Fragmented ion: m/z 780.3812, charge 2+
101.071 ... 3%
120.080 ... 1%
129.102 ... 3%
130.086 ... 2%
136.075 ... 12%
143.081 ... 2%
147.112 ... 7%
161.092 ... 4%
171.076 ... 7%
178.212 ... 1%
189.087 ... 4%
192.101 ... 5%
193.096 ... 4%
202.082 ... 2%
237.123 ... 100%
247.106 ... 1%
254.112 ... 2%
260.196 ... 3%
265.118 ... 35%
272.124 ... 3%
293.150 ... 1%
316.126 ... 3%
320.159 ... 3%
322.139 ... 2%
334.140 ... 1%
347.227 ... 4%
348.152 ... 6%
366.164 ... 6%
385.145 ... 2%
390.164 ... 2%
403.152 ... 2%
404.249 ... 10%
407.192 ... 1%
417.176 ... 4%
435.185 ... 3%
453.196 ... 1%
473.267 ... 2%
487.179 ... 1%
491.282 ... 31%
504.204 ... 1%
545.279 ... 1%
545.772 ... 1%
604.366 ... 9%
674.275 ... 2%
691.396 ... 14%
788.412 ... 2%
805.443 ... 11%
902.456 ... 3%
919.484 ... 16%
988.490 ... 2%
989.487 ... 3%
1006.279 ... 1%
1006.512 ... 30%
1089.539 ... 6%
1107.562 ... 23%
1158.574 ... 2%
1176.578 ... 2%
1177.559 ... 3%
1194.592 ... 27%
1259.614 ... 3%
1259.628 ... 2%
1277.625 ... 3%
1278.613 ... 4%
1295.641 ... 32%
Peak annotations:
y1: 147.112
y2: 260.196
y3: 347.227
y4: 404.249
y5: 491.282
y6: 604.366
y7: 691.396
y8: 805.443
y9: 919.484
y10: 1006.512
y11: 1107.562
y12: 1194.592
y13: 1295.641
b2: 265.118
b3: 366.164
b4: 453.196
y1-H2O: 129.102
y1-NH3: 130.086
y5-H2O: 473.267
y8-NH3: 788.412
y9-NH3: 902.456
y10-NH3: 989.487
y11-H2O^2: 545.279
y11-NH3^2: 545.772
y12-H2O: 1176.578
y12-NH3: 1177.559
y13-H2O: 1277.625
y13-NH3: 1278.613
b2-H2O: 247.106
b3-H2O: 348.152
b4-H2O: 435.185
a2: 237.123
int(TS-CO): 161.092
int(TS-H2O): 171.076
int(TS): 189.087
int(SN): 202.082
int(SNN): 316.126
int(STSN): 390.164
Y immonium: 136.075
Sequence: TYTSTSNNSISGSLK
Reliability: 99%
Other candidates: n/a
Formula: C64H106N18O27; Precursor error: +0.2 ppm; Explained intensity: 88%; Backbone bonds with an ion: 13 of 14; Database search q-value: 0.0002; Observed mass: 1558.748 Da

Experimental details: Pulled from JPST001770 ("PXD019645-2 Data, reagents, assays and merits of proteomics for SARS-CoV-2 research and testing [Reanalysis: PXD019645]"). Protein cleavage by trypsin. Which instrument? Orbitrap Fusion Lumos.